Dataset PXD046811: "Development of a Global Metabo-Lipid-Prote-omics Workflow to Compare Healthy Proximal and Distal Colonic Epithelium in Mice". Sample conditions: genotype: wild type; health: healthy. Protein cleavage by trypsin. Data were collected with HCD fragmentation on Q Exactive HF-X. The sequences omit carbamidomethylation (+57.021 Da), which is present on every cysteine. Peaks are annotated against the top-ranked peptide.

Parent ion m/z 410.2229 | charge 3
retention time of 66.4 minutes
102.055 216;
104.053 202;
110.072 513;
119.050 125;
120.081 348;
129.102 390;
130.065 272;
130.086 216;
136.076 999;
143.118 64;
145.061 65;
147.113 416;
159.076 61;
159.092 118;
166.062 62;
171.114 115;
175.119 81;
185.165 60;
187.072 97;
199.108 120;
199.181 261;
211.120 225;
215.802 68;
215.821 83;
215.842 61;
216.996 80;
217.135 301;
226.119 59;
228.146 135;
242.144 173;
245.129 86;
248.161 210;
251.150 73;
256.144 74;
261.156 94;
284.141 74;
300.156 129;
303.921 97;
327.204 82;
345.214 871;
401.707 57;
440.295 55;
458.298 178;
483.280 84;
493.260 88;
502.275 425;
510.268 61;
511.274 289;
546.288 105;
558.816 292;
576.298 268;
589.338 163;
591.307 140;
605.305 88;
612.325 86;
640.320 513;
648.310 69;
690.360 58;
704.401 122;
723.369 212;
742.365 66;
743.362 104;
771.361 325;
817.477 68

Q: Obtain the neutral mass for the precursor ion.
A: Result 1227.647 Da; calc: (m/z − 1.00728) × 3.

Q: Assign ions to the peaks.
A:
345.214: y3
640.320: b5
147.113: y1
129.102: y1-H2O
771.361: b6
511.274: b4
211.120: b2-NH3
130.086: y1-NH3
102.055: imm E
248.161: y2
104.053: imm M
458.298: y4
589.338: y5
228.146: b2
159.092: imm W
743.362: a6
612.325: a5
483.280: a4
327.204: y3-H2O
256.144: b4^2

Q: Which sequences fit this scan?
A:
1. ARPWEMLPTK: 99%

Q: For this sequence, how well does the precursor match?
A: The calculated m/z equals 410.2217; accordingly, the error equals +2.8 ppm.

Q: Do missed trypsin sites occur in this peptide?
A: None.